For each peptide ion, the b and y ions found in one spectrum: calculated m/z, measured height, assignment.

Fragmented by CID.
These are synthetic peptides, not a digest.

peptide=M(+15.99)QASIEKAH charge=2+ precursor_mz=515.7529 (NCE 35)
1) 156.077; 8 = y1
2) 227.114; 3 = y2
3) 276.101; 19 = b2
4) 299.171; 1 = y5 2+
5) 347.138; 11 = b3
6) 355.209; 8 = y3
7) 378.206; 3 = y7 2+
8) 402.700; 1 = b7 2+
9) 434.170; 15 = b4
10) 438.218; 11 = b8 2+
11) 442.235; 9 = y8 2+
12) 484.251; 100 = y4
13) 547.254; 2 = b5
14) 597.336; 8 = y5
15) 676.297; 4 = b6
16) 684.367; 27 = y6
17) 755.405; 32 = y7
18) 804.392; 6 = b7
19) 875.429; 20 = b8
20) 883.463; 3 = y8

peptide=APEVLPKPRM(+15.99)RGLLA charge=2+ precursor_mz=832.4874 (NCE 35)
1) 298.140; 9 = b3
2) 316.223; 1 = y3
3) 368.224; 1 = b7 2+
4) 373.245; 1 = y4
5) 397.208; 21 = b4
6) 465.271; 10 = y8 2+
7) 510.292; 36 = b5
8) 529.319; 25 = y9 2+
9) 529.346; 25 = y5
10) 568.318; 1 = b10 2+
11) 577.845; 18 = y10 2+
12) 607.345; 6 = b6
13) 634.387; 24 = y11 2+
14) 646.369; 45 = b11 2+
15) 674.880; 5 = b12 2+
16) 676.381; 22 = y6
17) 683.921; 87 = y12 2+
18) 731.422; 19 = b13 2+
19) 735.440; 8 = b7
20) 748.443; 69 = y13 2+
21) 787.964; 100 = b14 2+
22) 929.535; 12 = y8
23) 988.594; 18 = b9
24) 1057.630; 4 = y9
25) 1135.629; 2 = b10
26) 1154.683; 18 = y10
27) 1267.767; 3 = y11
28) 1291.730; 1 = b11
29) 1348.752; 1 = b12
30) 1592.931; 1 = y14

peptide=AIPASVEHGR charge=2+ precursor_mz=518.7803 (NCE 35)
1) 175.119; 1 = y1
2) 185.128; 1 = b2
3) 232.140; 1 = y2
4) 282.181; 1 = b3
5) 299.159; 1 = y5 2+
6) 342.675; 1 = y6 2+
7) 353.218; 1 = b4
8) 369.199; 1 = y3
9) 378.193; 1 = y7 2+
10) 403.214; 1 = b8 2+
11) 426.720; 100 = y8 2+
12) 440.250; 1 = b5
13) 483.262; 1 = y9 2+
14) 498.242; 1 = y4
15) 539.319; 1 = b6
16) 597.310; 1 = y5
17) 668.361; 1 = b7
18) 684.342; 2 = y6
19) 755.379; 1 = y7
20) 805.420; 1 = b8
21) 852.432; 7 = y8
22) 862.442; 1 = b9
23) 965.516; 1 = y9